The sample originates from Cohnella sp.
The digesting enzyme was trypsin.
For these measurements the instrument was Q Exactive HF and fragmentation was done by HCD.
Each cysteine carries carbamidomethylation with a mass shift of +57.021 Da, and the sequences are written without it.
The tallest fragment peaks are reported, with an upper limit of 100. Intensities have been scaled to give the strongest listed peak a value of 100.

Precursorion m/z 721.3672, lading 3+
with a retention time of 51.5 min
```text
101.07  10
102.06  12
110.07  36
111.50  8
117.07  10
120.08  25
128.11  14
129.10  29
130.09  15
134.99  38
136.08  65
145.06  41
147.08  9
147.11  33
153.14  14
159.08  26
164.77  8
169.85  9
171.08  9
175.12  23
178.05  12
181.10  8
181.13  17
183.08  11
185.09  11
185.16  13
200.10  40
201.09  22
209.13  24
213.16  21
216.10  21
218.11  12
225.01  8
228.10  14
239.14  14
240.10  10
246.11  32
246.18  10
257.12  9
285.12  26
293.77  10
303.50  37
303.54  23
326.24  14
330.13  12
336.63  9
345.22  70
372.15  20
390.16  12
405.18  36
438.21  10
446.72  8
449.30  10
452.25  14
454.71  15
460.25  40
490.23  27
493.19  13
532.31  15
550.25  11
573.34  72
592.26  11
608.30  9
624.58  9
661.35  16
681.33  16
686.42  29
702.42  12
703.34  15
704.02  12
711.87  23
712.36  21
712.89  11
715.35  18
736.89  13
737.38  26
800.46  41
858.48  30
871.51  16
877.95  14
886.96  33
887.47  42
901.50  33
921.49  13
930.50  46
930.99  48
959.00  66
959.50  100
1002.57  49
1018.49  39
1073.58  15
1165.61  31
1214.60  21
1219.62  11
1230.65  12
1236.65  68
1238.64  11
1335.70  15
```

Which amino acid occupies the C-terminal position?
R, arginine.

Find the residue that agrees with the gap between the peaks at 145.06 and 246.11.
Peak-to-peak difference 101.05; matches threonine (T), residue mass 101.05.

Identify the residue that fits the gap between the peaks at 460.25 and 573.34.
The separation is 113.09, consistent with leucine or isoleucine (L/I) at residue mass 113.08.

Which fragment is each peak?
- 175.12: y(1)
- 345.22: y(3)
- 460.25: y(4)
- 573.34: y(5)
- 686.42: y(6)
- 800.46: y(7)
- 901.50: y(8)
- 1002.57: y(9)
- 1165.61: y(10)
- 1236.65: y(11)
- 1335.70: y(12)
- 736.89: y(13)^2
- 886.96: y(17)^2
- 930.50: y(18)^2
- 959.00: y(19)^2
- 145.06: b(2)
- 246.11: b(3)
- 390.16: b(5)
- 1219.62: y(11)-17
- 877.95: y(17)-18^2
- 921.49: y(18)-18^2
- 228.10: b(3)-18
- 285.12: b(4)-18
- 372.15: b(5)-18
- 405.18: b(10)-18^2
- 454.71: b(11)-18^2
- 490.23: b(12)-18^2
- 117.07: a(2)
- 218.11: a(3)
- 715.35: precursor-18^3
- 159.08: int GT
- 216.10: int TN
- 110.07: Imm-H
- 136.08: Imm-Y
- 887.47: y(17)^2 isotope
- 959.50: y(19)^2 isotope

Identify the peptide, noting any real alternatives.
SGTGSGGSVHVAYTTNLLDGLR [99%]

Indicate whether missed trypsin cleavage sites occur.
Count: 0.

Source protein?
Glycoside hydrolase family 3 C-terminal domain-containing protein (KB449_33230, A0ABT6TUG4, Cohnella hashimotonis), residues 56 to 77.

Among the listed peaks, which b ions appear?
b2, b3 and b5.

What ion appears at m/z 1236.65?
Peak m/z 1236.65 -> y(11): the last 11 residues (AYTTNLLDGLR), charge 1+.